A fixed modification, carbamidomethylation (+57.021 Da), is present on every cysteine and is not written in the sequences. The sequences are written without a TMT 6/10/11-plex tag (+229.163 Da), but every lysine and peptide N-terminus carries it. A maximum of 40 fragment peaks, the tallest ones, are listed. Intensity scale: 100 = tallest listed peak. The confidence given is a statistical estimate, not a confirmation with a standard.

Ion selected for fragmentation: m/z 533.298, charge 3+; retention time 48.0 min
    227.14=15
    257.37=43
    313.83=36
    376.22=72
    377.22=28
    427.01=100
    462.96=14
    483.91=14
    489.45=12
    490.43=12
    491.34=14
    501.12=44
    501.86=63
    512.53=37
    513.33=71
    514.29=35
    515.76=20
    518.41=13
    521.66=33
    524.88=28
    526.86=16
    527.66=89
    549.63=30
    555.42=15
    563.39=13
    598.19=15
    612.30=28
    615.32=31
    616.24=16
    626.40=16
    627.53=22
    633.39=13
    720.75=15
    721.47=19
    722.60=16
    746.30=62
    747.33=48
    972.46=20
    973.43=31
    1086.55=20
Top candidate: GVDNMPELHK, 0.99
Theoretical neutral mass: 1596.8700 Da | Bond coverage: 6 of 9 | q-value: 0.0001 | Protein match: PR domain zinc finger protein 2 (PRDM2, Q13029) | Location: 1341-1350 | Organism: Homo sapiens | Observed mass: 1596.872 Da | Order not shown by the fragments: G1-D3, P6-E7
Marked peaks:
376.22,y1
513.33,y2
257.37,y2++
626.40,y3
313.83,y3++
427.01,y5++
549.63,y7++
615.32,b4
746.30,b5
972.46,b7
612.30,b9++
527.66,parent-H2O+++
616.24,b4 isotope

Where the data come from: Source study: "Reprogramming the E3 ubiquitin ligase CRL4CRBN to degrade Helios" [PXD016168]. The sample was obtained from Homo sapiens. Sample conditions: run type: fraction series; strain: Jurkat; material: cells; health: T-cell acute lymphoblastic leukemia cell line; time: 4 hours; tmt channels: vehicle (DMSO) x3, ALV1 1 µM, ALV2 1 µM; fraction: 6. Proteolysis: trypsin. Instrument and fragmentation method: Orbitrap Fusion Lumos, CID. Fragments were measured at unit resolution, so match them within 0.5 m/z.